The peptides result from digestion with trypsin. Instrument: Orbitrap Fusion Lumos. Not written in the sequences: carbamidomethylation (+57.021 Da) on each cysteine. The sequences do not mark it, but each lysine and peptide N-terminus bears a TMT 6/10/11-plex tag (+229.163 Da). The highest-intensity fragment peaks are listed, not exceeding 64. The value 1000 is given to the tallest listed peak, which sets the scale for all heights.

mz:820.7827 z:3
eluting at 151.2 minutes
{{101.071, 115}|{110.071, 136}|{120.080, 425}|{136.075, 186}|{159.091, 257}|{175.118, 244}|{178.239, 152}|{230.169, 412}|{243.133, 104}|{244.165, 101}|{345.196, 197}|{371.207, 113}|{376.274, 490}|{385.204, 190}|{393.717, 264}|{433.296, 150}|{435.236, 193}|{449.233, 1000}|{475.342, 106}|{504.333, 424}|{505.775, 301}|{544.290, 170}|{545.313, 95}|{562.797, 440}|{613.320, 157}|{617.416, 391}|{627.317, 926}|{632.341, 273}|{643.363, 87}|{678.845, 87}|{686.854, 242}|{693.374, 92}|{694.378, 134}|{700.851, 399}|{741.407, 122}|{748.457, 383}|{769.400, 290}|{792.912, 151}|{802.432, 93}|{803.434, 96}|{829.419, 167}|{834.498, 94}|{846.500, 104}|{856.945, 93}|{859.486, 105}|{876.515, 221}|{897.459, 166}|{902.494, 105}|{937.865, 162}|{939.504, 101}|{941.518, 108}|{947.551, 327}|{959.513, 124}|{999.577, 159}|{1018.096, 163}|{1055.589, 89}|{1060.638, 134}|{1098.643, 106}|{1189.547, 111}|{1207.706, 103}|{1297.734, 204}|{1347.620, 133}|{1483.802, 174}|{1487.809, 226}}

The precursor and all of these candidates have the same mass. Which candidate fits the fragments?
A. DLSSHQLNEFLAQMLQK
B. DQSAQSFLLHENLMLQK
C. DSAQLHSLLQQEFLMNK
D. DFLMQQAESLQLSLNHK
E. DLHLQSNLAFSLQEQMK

DLSSHQLNEFLAQMLQK, choice A.

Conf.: near certain
Annotated peaks: imm Q at 101.07 | imm H at 110.07 | imm F at 120.08 | intact tag at 230.17 | b1 at 345.20 | y1 at 376.27 | b5 2+ at 385.20 | b6 2+ at 449.23 | y2 at 504.33 | b7 2+ at 505.78 | b3 at 545.31 | b8 2+ at 562.80 | y3 at 617.42 | b9 2+ at 627.32 | b4 at 632.34 | b10 2+ at 700.85 | a5 at 741.41 | y4 at 748.46 | b5 at 769.40 | b12 2+ at 792.91 | b13 2+ at 856.95 | y5-NH3 at 859.49 | y5 at 876.52 | b6 at 897.46 | y6 at 947.55 | y7 at 1060.64 | y8 at 1207.71